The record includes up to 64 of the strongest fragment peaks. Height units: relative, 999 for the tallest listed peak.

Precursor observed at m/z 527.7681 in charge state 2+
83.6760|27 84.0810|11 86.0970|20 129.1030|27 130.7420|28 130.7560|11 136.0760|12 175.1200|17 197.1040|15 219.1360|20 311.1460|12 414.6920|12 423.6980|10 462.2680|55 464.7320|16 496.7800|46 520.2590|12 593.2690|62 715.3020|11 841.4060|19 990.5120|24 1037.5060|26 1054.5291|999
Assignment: GRYTDVSTR, probability 0.90
Chemical formula: C43H71N15O16; Share of listed intensity explained: 79%; Cleavages seen: 3 of 8; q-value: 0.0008; Source protein: Thioredoxin-related transmembrane protein 2 (TMX2, Q9Y320); Position in protein: 197-205; Species: Homo sapiens; Measured neutral mass: 1053.522 Da
Assignments: 175.12 (y1), 462.27 (y4), 841.41 (y7), 593.27 (b5), 197.10 (b2-NH3), 1054.53 (precursor), 136.08 (Imm-Y)

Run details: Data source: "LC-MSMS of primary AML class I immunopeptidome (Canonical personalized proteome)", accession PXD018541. Source organism: Homo sapiens. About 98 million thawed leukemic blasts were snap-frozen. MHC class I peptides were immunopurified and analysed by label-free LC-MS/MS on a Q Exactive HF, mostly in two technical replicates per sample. Sample conditions: material: xenograft tumor from NSG mouse; clinical group: acute myeloid leukemia; extract: MHC class I peptides. Digestion: none; peptides measured without protease treatment. Measurements were performed with Q Exactive HF as the instrument.